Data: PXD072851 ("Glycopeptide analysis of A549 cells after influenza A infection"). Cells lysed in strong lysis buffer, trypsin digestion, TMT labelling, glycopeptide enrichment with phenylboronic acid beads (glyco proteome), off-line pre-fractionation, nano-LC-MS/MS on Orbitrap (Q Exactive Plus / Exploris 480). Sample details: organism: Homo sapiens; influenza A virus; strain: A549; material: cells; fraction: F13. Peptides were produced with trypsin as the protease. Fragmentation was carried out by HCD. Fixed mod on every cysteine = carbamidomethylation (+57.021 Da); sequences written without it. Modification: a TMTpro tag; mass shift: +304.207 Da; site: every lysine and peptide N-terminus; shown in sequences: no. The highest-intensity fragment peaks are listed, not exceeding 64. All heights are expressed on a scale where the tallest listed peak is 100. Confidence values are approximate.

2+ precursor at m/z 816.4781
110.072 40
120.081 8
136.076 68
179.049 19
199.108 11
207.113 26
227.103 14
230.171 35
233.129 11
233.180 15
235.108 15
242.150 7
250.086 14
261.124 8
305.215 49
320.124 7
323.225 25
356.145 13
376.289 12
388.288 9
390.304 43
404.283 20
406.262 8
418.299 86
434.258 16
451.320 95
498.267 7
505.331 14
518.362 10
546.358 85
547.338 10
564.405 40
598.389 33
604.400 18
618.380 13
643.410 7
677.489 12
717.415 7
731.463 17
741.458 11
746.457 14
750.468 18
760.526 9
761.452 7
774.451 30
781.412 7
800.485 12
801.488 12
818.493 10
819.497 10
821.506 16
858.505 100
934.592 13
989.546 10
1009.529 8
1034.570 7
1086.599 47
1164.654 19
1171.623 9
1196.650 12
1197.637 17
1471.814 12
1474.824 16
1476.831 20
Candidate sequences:
1. IQPMPYFK (confidence 0.99)
Modified residues: only the fixed ones | Elemental formula: C66[13C]14H124N12[15N]4O17S | Calculated monoisotopic mass: 1630.9402 Da | Precursor error: +0.9 ppm | Bonds covered: 7 of 7 | From protein: Nucleolus and neural progenitor protein (NEPRO, Q6NW34) | Measured neutral mass: 1630.942 Da
Fragment annotation: 451.320 y_1 +K | 598.389 y_2 +F | 761.452 y_3 +Y | 858.505 y_4 +P | 989.546 y_5 +M | 1086.599 y_6 +P | 418.299 b_1 +I | 546.358 b_2 +Q | 643.410 b_3 +P | 774.451 b_4 +M | 1034.570 b_6 +PY | 1197.637 y_7-NH3 | 390.304 a_1 | 518.362 a_2 | 746.457 a_4 | 233.129 int PY-CO | 261.124 int PY | 120.081 imm. F | 136.076 imm. Y | 305.215 tag ion